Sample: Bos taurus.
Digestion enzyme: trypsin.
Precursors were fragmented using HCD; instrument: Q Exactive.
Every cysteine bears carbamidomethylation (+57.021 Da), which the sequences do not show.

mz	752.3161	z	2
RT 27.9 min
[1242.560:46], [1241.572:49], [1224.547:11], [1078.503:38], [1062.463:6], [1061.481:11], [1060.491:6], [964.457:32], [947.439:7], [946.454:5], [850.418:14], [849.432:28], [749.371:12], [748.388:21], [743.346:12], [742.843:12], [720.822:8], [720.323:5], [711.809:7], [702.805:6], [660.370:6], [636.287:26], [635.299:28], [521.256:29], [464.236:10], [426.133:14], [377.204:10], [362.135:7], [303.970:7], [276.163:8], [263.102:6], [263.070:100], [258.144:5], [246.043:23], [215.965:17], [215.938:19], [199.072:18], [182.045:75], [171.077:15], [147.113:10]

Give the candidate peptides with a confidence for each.
DM(ox)YNDTLNGSTEK 99%

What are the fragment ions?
[(263.07, "b2"), (1241.57, "y11"), (1078.50, "y10"), (964.46, "y9"), (521.26, "y5"), (635.30, "y6"), (849.43, "y8"), (748.39, "y7"), (199.07, "b2-64"), (426.13, "b3"), (1224.55, "y11-17"), (1061.48, "y10-17"), (377.20, "y3"), (147.11, "y1"), (464.24, "y4"), (720.82, "precursor-64^2+ M+1"), (947.44, "y9-17"), (362.14, "b3-64"), (1060.49, "y10-18"), (258.14, "y2-18"), (946.45, "y9-18"), (720.32, "precursor-64^2+")]